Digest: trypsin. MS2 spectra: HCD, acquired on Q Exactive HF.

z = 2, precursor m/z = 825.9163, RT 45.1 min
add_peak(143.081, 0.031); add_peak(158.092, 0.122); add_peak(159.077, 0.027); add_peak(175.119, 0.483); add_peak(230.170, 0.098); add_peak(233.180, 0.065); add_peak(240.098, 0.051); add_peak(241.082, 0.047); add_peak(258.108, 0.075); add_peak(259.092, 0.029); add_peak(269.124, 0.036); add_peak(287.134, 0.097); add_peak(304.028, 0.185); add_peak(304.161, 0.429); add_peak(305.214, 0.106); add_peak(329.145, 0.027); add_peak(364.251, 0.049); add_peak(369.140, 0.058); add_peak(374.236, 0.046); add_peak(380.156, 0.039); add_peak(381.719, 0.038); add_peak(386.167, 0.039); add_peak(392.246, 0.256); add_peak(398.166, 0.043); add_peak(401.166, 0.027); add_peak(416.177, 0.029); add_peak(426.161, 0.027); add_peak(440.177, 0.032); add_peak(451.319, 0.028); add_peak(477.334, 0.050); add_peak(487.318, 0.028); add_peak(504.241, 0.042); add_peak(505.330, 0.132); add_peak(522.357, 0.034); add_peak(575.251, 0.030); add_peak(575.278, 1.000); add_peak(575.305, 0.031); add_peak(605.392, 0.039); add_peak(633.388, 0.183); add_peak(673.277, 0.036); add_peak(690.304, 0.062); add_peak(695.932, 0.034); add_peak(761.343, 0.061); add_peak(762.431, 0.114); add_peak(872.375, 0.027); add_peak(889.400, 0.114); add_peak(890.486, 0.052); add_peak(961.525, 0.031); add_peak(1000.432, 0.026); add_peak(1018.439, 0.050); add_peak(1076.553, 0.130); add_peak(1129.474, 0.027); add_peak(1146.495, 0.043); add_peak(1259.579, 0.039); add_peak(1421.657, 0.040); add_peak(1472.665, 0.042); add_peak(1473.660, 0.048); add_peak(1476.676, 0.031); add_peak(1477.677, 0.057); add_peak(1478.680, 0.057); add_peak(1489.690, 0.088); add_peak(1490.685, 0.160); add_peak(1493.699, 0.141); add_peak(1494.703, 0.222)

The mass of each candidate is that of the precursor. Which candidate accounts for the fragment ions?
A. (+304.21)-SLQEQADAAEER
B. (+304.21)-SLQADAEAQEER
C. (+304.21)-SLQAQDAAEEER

It is A, (+304.21)-SLQEQADAAEER.

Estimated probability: 0.99
Ion assignments:
* 175.119 = y1+
* 304.161 = y2+
* 504.241 = y4+
* 575.278 = y5+
* 690.304 = y6+
* 761.343 = y7+
* 889.400 = y8+
* 1018.439 = y9+
* 1146.495 = y10+
* 1259.579 = y11+
* 392.246 = b1+
* 505.330 = b2+
* 633.388 = b3+
* 762.431 = b4+
* 890.486 = b5+
* 961.525 = b6+
* 1076.553 = b7+
* 158.092 = y1-NH3+
* 287.134 = y2-NH3+
* 416.177 = y3-NH3+
* 673.277 = y6-NH3+
* 872.375 = y8-NH3+
* 1000.432 = y9-H2O+
* 1129.474 = y10-NH3+
* 487.318 = b2-H2O+
* 364.251 = a1+
* 477.334 = a2+
* 605.392 = a3+
* 143.081 = internal AA
* 240.098 = internal QE-H2O
* 241.082 = internal EE-H2O
* 258.108 = internal QE
* 259.092 = internal EE
* 329.145 = internal EQA
* 386.167 = internal QEQ
* 401.166 = internal AAEE
* 305.214 = tag ion